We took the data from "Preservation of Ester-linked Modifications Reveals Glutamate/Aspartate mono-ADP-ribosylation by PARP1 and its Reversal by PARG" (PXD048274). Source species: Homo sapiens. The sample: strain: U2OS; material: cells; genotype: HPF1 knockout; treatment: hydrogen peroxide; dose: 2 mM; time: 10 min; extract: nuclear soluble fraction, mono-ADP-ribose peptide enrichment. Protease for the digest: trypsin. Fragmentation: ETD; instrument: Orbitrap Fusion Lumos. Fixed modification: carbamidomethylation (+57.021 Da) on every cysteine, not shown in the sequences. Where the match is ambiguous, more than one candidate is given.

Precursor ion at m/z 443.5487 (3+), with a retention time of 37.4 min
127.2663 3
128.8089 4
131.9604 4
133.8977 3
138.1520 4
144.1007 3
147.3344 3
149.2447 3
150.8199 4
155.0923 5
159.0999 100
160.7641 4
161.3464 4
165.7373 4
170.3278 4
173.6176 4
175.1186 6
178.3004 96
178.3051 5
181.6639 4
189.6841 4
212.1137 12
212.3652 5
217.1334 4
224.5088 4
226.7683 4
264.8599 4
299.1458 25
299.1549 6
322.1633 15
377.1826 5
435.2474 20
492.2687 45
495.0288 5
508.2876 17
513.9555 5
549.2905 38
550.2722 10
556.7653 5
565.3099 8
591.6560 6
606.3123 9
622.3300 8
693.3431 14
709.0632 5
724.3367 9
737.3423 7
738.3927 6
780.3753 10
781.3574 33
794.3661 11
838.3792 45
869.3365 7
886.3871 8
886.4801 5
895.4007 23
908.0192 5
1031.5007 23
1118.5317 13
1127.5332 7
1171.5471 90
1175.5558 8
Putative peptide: HGSGPPSSGGGLYR
Reliability: secure, 99%
PTMs: none
Formula: C56H85N19O19
Theoretical neutral mass: 1327.6269 Da
Intensity explained: 68%
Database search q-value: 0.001
Stretches of unproven order: G4-P6
Matched peaks: c1 = 155.0923; z1 = 159.0999; y1 = 175.1186; c2 = 212.1137; c3 = 299.1458; z2 = 322.1633; z3 = 435.2474; z4 = 492.2687; y4 = 508.2876; z5 = 549.2905; c6 = 550.2722; y5 = 565.3099; z6 = 606.3123; y6 = 622.3300; z7 = 693.3431; c8 = 724.3367; z8 = 780.3753; c9 = 781.3574; c10 = 838.3792; c11 = 895.4007; z11 = 1031.5007; z12 = 1118.5317; c13 = 1171.5471; z13 = 1175.5558